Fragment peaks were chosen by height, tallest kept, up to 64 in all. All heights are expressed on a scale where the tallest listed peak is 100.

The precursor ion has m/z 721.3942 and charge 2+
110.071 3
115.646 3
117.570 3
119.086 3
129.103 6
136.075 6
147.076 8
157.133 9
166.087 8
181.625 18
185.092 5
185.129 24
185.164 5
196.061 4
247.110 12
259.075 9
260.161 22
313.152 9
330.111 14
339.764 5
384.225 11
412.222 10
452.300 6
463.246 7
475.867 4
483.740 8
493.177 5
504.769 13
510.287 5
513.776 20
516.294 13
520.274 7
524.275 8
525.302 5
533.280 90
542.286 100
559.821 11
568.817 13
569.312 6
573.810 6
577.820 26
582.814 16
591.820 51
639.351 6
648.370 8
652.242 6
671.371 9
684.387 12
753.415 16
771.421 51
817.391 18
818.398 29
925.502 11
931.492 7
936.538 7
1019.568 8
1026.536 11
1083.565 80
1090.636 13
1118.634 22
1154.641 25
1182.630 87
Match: VM(ox)LRPASPGTGVIAG, very strong
Modifications: oxidation on M2 | Formula: C62H108N18O19S | Mass error: -1.4 ppm | Intensity explained: 73% | Backbone bonds with an ion: 9 of 14 | Measured neutral mass: 1440.774 Da
Explained peaks: 147.076 is y2, 157.133 is internal IA-CO, 185.092 is internal SP, 185.129 is internal IA, 247.110 is b2, 260.161 is y3, 313.152 is internal ASPG, 412.222 is internal PGTGV, 452.300 is b4-CH4SO, 463.246 is b9++, 504.769 is b10-H2O++, 513.776 is b10++, 516.294 is b4, 525.302 is internal PGTGVI, 533.280 is b11-H2O++, 542.286 is b11++, 582.814 is b12-H2O++, 591.820 is b12++, 639.351 is b13-H2O++, 648.370 is b13++, 671.371 is y8, 684.387 is b6, 753.415 is b7-H2O, 771.421 is b7, 925.502 is b9, 1019.568 is b11-CH4SO, 1026.536 is b10, 1083.565 is b11, 1118.634 is b12-CH4SO, 1154.641 is a12, 1182.630 is b12

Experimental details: Taxon: Arabidopsis thaliana. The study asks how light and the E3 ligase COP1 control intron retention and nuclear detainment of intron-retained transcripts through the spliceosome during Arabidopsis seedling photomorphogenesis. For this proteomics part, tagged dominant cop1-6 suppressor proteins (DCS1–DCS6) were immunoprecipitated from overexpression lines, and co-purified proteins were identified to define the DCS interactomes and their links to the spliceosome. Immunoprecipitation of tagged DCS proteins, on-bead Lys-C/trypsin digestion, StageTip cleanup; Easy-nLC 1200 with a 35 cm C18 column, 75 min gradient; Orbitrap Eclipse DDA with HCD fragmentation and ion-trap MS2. Sample details: genotype: DCS1 overexpression (YFP tag); treatment: immunoprecipitation bait DCS1 (YFP tag). Digest: trypsin. How were the ions fragmented? By HCD.